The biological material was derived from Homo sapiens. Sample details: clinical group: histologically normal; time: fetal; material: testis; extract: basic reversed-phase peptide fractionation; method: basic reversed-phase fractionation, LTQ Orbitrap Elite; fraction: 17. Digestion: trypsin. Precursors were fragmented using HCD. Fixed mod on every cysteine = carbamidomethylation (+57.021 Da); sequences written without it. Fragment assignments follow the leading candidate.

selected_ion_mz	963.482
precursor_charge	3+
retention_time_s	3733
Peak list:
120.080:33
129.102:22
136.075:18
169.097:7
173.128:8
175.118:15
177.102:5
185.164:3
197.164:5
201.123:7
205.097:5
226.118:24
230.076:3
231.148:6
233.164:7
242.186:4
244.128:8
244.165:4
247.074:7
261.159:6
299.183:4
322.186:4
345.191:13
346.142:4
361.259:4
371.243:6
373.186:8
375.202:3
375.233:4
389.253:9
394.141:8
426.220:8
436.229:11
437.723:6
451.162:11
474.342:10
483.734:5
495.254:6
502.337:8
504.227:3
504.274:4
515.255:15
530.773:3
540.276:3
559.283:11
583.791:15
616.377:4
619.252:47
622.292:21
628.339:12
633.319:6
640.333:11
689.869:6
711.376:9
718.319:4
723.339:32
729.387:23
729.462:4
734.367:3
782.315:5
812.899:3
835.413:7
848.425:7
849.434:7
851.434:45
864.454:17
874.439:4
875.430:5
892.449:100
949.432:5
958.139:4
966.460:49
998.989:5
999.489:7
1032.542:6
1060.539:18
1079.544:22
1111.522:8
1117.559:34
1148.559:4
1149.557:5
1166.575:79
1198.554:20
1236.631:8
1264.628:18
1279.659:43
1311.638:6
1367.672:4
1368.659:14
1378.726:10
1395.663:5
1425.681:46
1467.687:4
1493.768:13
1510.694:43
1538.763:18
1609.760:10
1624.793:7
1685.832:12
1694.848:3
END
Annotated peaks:
175.118	y1
322.186	y2
436.229	y3
622.292	y5
723.339	y6
851.434	y7
426.220	y7(2+)
966.460	y8
483.734	y8(2+)
1079.544	y9
540.276	y9(2+)
1166.575	y10
583.791	y10(2+)
1279.659	y11
640.333	y11(2+)
1378.726	y12
689.869	y12(2+)
1624.793	y14
812.899	y14(2+)
998.989	y18(2+)
299.183	b2
515.255	b4
628.339	b5
729.387	b6
892.449	b7
495.254	b8(2+)
1060.539	b9
530.773	b9(2+)
1117.559	b10
559.283	b10(2+)
1264.628	b11
1395.663	b12
1510.694	b13
1609.760	b14
949.432	y8-17
1148.559	y10-18
1149.557	y10-17
711.376	b6-18
874.439	b7-18
875.430	b7-17
437.723	b7-18(2+)
864.454	a7
1032.542	a9
1236.631	a11
1367.672	a12
169.097	PA internal
173.128	IS-28 internal
177.102	GF-28 internal
201.123	IS internal
205.097	GF internal
226.118	PAG internal
244.128	DK internal
247.074	MD internal
346.142	MDV internal
373.186	PAGF internal
394.141	FMD internal
451.162	GFMD internal
504.227	PAGFM internal
619.252	PAGFMD internal
120.080	imm F
136.075	imm Y
999.489	y18(2+) iso1
First choice: (+43.01)-VRTDITYPAGFMDVISIDKTGENFR (high)
Modifications: carbamylation on the N-terminus; Molecular formula: C127H198N34O41S; Calculated mass: 2887.4174 Da; Protein's organism: Homo sapiens; Neutral mass: 2887.424 Da